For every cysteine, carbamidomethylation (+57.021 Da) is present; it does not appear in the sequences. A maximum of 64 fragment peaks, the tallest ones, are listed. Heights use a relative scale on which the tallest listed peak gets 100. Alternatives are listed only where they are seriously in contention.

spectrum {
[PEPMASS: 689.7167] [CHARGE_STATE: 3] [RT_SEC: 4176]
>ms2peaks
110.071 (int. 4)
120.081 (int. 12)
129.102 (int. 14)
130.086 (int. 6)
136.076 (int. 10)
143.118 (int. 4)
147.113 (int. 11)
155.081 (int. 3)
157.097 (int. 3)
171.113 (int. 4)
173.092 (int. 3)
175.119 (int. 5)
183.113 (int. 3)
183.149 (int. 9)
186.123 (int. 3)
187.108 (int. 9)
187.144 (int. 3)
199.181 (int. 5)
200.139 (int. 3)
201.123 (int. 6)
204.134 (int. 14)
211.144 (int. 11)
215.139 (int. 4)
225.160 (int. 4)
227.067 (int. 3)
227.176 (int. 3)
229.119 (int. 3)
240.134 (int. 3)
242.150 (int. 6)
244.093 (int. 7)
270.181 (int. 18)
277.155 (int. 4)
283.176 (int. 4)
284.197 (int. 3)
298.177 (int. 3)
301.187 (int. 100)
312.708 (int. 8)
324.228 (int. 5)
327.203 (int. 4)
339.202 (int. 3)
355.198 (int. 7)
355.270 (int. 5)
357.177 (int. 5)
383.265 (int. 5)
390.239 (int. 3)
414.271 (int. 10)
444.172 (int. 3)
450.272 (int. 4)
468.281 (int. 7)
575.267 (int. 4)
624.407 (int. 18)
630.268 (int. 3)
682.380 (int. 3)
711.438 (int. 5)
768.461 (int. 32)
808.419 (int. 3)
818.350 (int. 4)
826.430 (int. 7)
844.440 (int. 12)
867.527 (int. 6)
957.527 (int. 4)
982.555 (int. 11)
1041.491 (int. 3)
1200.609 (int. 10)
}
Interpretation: VGILSTGSELQDVGSPLLPGK (99%)
Mods: none | Precursor mass error: +1.1 ppm | Intensity explained: 79% | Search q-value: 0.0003 | Observed mass: 2066.128 Da | Stretches of unproven order: V1-G2, S5-E9, P16-L17
Annotation:
301.187 → y3
768.461 → y8
270.181 → b3
624.407 → y6
129.102 → a2
204.134 → y2
844.440 → b9
147.113 → y1
982.555 → y10
211.144 → internal PL
1200.609 → b12
414.271 → y4
183.149 → internal PL-CO
187.108 → y2-NH3
312.708 → y6 2+
355.198 → internal GSPL
826.430 → b9-H2O
244.093 → internal QD
130.086 → y1-NH3
201.123 → internal LS
867.527 → y9
242.150 → internal LQ
383.265 → b4
711.438 → y7
324.228 → internal PLL
199.181 → internal IL-CO
355.270 → a4
357.177 → internal LQD
283.176 → y3-H2O
957.527 → b10
143.118 → internal GI-CO
171.113 → internal GI
157.097 → b2
186.123 → y2-H2O
155.081 → internal PG
284.197 → internal GIL
183.113 → internal LS-H2O
227.176 → internal IL
298.177 → internal SPL

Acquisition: Proteins were digested with trypsin. The instrument in this experiment was Orbitrap Exploris 480; ions were fragmented by HCD.